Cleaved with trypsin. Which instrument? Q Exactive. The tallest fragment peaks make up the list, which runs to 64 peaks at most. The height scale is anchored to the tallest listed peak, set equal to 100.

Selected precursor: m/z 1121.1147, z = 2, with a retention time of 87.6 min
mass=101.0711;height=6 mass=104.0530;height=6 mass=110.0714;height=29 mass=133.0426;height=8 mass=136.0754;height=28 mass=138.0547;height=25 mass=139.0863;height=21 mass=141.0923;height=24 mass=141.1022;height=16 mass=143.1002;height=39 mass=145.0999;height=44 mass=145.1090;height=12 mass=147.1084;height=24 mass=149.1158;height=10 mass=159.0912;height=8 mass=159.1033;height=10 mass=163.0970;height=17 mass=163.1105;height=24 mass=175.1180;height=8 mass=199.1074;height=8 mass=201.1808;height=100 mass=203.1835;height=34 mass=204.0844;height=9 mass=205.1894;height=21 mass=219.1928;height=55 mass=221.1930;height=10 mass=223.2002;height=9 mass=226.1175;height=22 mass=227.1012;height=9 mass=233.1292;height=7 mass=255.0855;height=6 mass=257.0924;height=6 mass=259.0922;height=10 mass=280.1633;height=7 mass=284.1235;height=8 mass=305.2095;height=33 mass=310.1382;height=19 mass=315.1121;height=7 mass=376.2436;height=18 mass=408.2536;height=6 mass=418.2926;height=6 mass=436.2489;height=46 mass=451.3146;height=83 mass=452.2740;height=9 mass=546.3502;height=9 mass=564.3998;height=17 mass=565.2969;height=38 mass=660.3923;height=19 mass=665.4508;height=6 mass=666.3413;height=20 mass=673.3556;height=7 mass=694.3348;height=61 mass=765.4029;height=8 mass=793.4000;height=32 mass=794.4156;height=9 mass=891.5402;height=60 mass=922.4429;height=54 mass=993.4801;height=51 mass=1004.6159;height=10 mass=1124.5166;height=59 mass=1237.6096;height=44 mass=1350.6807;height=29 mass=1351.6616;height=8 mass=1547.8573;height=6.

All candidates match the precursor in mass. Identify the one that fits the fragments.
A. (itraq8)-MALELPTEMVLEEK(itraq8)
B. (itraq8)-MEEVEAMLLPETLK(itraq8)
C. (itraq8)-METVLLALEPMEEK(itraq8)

B fits best. Matching the b and y ions to the spectrum gives 2 for A, 15 for B and 5 for C.

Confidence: almost certain
Explained peaks: Imm-M = 104.0530 | PE-CO internal = 199.1074 | PE internal = 227.1012 | EE internal = 259.0922 | intact tag = 305.2095 | a1+ = 408.2536 | b1+ = 436.2489 | y1+ = 451.3146 | y2+ = 564.3998 | b2+ = 565.2969 | y9++ = 660.3923 | y3+ = 665.4508 | a3+ = 666.3413 | b3+ = 694.3348 | a4+ = 765.4029 | b4+ = 793.4000 | y5+ = 891.5402 | b5+ = 922.4429 | b6+ = 993.4801 | y6+ = 1004.6159 | b7+ = 1124.5166 | b8+ = 1237.6096 | b9+ = 1350.6807